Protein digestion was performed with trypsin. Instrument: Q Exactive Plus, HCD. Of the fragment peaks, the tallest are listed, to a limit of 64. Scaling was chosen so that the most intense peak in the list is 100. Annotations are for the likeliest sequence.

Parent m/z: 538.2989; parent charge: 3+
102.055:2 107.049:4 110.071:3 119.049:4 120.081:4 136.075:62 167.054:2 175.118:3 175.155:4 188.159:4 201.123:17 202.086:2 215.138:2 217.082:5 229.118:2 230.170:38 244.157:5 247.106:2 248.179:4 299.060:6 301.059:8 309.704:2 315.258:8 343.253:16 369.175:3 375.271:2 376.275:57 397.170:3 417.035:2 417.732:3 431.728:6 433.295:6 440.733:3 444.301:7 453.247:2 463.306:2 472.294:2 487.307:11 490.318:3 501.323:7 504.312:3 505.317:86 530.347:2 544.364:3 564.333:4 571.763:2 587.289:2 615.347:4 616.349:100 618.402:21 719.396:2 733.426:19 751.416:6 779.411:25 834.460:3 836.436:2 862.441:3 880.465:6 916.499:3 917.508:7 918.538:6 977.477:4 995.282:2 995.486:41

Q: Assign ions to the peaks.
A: y1 = 376.275 | y2 = 505.317 | y3 = 618.402 | y3^2 = 309.704 | y4 = 733.426 | b1 = 343.253 | b2 = 444.301 | b3 = 501.323 | b4 = 616.349 | b5 = 779.411 | b6 = 880.465 | b7 = 995.486 | y2-H2O = 487.307 | y2-H2O^2 = 244.157 | b6-H2O = 862.441 | b7-H2O = 977.477 | a1 = 315.258 | a5 = 751.416 | int(DI-CO) = 201.123 | int(TD) = 217.082 | int(DI) = 229.118 | imm E = 102.055 | imm Y = 136.075 | intact tag = 230.170

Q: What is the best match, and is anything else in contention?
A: [TMT6plex]-LTGDYTDIEK[TMT6plex] (confident, 99%)

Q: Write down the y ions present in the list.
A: y1, y2, y3 and y4.

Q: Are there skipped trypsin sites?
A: Zero.

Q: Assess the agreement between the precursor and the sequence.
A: Calculation gives m/z 538.2993, hence an error of -0.8 ppm.

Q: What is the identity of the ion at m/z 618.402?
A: m/z 618.402 represents y3, namely the last 3 residues (IEK), charge 1+.